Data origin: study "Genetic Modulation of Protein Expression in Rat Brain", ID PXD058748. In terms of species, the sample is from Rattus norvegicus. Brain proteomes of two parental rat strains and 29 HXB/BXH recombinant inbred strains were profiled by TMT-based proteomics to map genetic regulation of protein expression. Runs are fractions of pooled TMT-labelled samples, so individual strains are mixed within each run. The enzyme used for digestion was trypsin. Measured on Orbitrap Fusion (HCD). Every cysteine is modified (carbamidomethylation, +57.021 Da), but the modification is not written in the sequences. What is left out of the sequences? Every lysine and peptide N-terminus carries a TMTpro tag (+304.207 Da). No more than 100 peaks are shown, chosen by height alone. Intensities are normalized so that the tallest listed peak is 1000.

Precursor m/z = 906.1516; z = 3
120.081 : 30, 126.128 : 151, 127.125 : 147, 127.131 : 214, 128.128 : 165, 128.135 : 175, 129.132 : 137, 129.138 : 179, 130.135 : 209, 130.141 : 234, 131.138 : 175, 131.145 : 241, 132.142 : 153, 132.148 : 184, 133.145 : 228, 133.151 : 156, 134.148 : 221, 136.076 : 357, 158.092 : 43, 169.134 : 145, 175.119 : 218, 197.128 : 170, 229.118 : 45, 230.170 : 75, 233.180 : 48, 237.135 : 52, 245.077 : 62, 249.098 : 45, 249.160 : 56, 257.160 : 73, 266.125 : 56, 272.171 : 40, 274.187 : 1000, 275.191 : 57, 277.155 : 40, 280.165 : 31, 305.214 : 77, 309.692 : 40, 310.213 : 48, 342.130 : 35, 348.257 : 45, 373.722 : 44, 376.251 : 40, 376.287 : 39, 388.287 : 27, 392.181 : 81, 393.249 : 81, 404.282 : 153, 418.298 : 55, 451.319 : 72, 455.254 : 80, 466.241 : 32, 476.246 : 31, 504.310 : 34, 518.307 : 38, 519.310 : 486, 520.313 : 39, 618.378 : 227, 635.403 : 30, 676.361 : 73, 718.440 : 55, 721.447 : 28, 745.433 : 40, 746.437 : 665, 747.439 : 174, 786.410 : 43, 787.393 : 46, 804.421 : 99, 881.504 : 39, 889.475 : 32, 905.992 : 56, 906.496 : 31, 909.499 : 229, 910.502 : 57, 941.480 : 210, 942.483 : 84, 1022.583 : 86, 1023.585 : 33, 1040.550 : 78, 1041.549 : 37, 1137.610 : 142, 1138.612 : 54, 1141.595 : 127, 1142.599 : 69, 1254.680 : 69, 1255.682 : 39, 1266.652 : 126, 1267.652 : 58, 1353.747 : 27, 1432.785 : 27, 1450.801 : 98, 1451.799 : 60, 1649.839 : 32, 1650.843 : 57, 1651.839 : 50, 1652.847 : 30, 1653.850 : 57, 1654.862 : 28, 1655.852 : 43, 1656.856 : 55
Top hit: VDVQYLDEPVLTVHQTVSDVR
P(correct): 99%
Close rivals: none close
Modifications: only the fixed ones
Chemical formula: C114[13C]7H195N29[15N]2O39
Monoisotopic mass: 2715.4404 Da
Error: -2.7 ppm
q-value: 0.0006
Residues whose order the peaks leave open: T16-V17, S18-D19
Assignments: y1 175.12, y2 274.19, y4 476.25, y6 676.36, y7 804.42, y8 941.48, y9 1040.55, y10 1141.60, y11 1254.68, y12 1353.75, y13 1450.80, b1 404.28, b2 519.31, b3 618.38, b4 746.44, b5 909.50, b6 1022.58, b7 1137.61, b8 1266.65, y1-NH3 158.09, y2-NH3 257.16, y7-H2O 786.41, y7-NH3 787.39, y13-H2O 1432.79, a1 376.29, a4 718.44, a5 881.50, internal PV-CO 169.13, internal PV 197.13, internal LD 229.12, internal VH 237.14, internal DE 245.08, internal YL-CO 249.16, internal HQ 266.13, internal YL 277.16, internal PVL 310.21, internal DEP 342.13, internal YLD 392.18, internal TVHQ 466.24, imm(Y) 136.08, tag ion 305.21, tag reporter 126.13, tag reporter 127.13, tag reporter 127.13, tag reporter 128.13, tag reporter 128.14, tag reporter 129.13, tag reporter 129.14, tag reporter 130.14, tag reporter 130.14, tag reporter 131.14, tag reporter 131.15, tag reporter 132.14, tag reporter 132.15, tag reporter 133.15, tag reporter 133.15, tag reporter 134.15, y2 isotope 275.19, b2 isotope 520.31, b4 isotope 747.44, b5 isotope 910.50, y8 isotope 942.48, b6 isotope 1023.59, y9 isotope 1041.55, b7 isotope 1138.61, y10 isotope 1142.60, y11 isotope 1255.68, b8 isotope 1267.65, y13 isotope 1451.80